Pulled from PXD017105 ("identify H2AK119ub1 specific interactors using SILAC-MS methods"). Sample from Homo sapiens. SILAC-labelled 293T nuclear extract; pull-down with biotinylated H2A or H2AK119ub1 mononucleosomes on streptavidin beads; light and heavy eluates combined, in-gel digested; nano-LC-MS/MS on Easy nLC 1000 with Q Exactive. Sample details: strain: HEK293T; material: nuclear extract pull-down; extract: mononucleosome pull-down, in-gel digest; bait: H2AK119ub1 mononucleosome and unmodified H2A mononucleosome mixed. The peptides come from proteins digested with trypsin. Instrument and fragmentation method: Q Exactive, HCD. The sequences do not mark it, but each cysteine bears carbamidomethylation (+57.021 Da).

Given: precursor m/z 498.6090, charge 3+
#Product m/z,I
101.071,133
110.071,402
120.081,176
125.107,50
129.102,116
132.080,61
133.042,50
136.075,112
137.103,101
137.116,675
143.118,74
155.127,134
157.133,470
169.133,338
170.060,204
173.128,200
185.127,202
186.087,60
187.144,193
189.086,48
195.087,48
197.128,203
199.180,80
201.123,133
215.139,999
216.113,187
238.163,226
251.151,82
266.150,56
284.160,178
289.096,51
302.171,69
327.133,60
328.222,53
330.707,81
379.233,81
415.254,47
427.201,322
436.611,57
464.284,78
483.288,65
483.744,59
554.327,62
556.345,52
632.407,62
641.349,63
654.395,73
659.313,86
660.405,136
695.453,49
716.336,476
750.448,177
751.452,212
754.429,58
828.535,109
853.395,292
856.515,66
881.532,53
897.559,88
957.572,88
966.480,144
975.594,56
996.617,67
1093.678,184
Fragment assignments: immonium H = 110.071, immonium C(cam) = 133.042, a2+ = 173.128, y1+ = 185.127, b2+ = 201.123, b3-H2O+ = 284.160, b3+ = 302.171, internal TLI = 328.222, b4+ = 415.254, y8++ = 427.201, y9++ = 483.744, y6+ = 659.313, y7+ = 716.336, y8+ = 853.395, y9+ = 966.480
Suggested sequence: LSTLILHGGGTVCR(+10.01) (near certain)
Modified residues: a heavy SILAC label on R14 | Calculated mass: 1492.8060 Da | Error: -0.5 ppm | Matched intensity: 28% | Bonds covered: 8 of 13 | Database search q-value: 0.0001 | Measured neutral mass: 1492.805 Da